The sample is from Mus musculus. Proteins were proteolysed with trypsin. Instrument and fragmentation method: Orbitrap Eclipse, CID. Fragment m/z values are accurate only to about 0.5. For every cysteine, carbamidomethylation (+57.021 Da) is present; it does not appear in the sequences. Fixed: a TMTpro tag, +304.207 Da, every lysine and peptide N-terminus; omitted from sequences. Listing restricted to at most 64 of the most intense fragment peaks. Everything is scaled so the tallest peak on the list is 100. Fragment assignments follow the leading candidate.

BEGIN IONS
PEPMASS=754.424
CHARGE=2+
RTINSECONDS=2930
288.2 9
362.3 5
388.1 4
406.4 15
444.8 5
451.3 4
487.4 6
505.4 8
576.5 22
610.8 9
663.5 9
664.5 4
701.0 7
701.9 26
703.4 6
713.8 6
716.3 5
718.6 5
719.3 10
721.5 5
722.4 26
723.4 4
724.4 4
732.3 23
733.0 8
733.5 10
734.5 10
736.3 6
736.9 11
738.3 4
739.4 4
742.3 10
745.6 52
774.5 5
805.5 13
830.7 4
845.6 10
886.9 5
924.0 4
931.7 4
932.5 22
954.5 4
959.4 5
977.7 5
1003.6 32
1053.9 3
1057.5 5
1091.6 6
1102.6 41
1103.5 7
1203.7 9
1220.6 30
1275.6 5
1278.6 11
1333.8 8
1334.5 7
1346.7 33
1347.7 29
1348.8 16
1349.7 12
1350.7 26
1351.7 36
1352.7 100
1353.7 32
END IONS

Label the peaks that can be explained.
  288.2 y2
  703.4 y6
  774.5 y7
  845.6 y8
  932.5 y9
  1003.6 y10
  1102.6 y11
  406.4 b1
  505.4 b2
  576.5 b3
  663.5 b4
  734.5 b5
  805.5 b6
  977.7 b8
  1091.6 b9
  1220.6 b10
  1333.8 b11
  487.4 b2-H2O
  1203.7 b10-NH3
  745.6 parent-H2O^2
  664.5 b4 13C
  1103.5 y11 13C

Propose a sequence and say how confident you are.
TVASAATANEIR 0.99